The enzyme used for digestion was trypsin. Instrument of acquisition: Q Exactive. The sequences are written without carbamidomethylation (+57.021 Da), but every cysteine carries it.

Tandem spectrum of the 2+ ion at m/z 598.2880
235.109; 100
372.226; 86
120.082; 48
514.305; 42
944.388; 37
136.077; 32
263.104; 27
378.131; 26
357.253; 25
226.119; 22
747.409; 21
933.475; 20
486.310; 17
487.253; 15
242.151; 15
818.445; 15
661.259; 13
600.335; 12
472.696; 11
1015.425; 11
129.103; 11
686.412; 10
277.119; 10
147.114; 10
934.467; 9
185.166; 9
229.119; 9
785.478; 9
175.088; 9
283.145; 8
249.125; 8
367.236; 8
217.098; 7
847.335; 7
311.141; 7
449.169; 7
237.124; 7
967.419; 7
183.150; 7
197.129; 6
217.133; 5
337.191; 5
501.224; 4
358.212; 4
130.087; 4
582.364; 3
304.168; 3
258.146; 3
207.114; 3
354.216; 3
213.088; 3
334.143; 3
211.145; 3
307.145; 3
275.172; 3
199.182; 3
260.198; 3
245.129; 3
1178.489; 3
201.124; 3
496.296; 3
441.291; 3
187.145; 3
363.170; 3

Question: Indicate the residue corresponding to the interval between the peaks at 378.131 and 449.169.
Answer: gap=71.038; residue=alanine (A); residue mass=71.037

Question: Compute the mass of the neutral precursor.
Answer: The neutral mass is 1194.561 Da, from (m/z − 1.00728) × 2.

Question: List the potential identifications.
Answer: DFDAFIDPQK (confidence 99%)

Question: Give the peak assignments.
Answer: 235.109 a2; 372.226 y3; 120.082 imm F; 263.104 b2; 378.131 b3; 226.119 int. PQ; 747.409 y6; 933.475 y8; 487.253 y4; 818.445 y7; 600.335 y5; 129.103 y1-H2O; 147.114 y1; 229.119 int. ID; 449.169 b4; 130.087 y1-NH3; 258.146 y2-NH3; 354.216 y3-H2O; 213.088 int. DP; 334.143 int. FDA; 275.172 y2; 201.124 int. ID-CO